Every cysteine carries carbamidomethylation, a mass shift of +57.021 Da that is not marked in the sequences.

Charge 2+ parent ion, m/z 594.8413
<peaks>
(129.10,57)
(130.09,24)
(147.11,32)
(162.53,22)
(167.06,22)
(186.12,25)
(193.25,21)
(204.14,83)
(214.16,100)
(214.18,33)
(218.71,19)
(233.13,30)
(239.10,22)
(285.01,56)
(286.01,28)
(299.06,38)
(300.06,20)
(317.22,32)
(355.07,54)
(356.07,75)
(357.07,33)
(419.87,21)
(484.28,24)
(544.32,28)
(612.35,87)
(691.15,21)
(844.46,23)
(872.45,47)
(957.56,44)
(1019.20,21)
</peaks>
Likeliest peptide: VRDLQPYIGK
Probability: 99%
Molecular formula: C54H89N15O15; Monoisotopic mass: 1187.6663 Da; Bond coverage: 5 of 9; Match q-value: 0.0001; Source protein: Small ribosomal subunit protein bS1 (rpsA, P9WH43); Residues: 158-167; Measured neutral mass: 1187.668 Da
Labelled peaks: b5 (612.35), y2 (204.14), y1-H2O (129.10), b7 (872.45), y1 (147.11), y3 (317.22), y2-H2O (186.12), b4 (484.28), y1-NH3 (130.09)

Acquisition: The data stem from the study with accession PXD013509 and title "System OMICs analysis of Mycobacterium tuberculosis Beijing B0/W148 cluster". This sample is of Mycobacterium tuberculosis origin. Recorded for this sample: material: cells; medium: Middlebrook 7H9 with OADC; extract: whole-cell lysate, in-gel trypsin digest. The digestion used trypsin. The instrument in this experiment was Q Exactive.